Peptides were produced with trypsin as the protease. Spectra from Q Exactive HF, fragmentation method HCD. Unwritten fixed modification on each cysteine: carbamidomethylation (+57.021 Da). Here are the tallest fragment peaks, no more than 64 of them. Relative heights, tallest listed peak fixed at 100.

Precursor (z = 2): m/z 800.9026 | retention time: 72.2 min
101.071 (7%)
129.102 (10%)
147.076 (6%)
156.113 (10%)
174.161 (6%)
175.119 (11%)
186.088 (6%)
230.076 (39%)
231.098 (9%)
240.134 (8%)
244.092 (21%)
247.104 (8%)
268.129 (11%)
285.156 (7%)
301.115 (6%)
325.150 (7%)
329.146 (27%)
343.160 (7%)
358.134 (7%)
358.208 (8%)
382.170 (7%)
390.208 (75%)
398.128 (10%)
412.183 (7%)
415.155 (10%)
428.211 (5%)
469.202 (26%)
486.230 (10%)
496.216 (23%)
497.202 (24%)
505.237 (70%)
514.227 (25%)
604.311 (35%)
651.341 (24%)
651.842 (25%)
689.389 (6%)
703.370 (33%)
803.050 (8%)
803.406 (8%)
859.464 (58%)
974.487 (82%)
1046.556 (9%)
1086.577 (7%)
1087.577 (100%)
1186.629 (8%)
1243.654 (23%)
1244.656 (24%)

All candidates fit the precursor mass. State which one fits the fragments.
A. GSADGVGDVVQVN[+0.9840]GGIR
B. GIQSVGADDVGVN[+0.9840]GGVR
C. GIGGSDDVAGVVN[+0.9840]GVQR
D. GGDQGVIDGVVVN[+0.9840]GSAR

D, sequence GGDQGVIDGVVVN[+0.9840]GSAR.

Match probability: 0.99
Peak assignments: 175.119 -> y1, 390.208 -> y4, 505.237 -> y5, 604.311 -> y6, 703.370 -> y7, 859.464 -> y9, 974.487 -> y10, 1087.577 -> y11, 1186.629 -> y12, 1243.654 -> y13, 230.076 -> b3, 358.134 -> b4, 415.155 -> b5, 514.227 -> b6, 398.128 -> b5-NH3, 496.216 -> b6-H2O, 497.202 -> b6-NH3, 486.230 -> a6, 186.088 -> int(QG), 244.092 -> int(DQ), 285.156 -> int(QGV), 301.115 -> int(GDQ), 101.071 -> imm Q, 1244.656 -> y13 M+1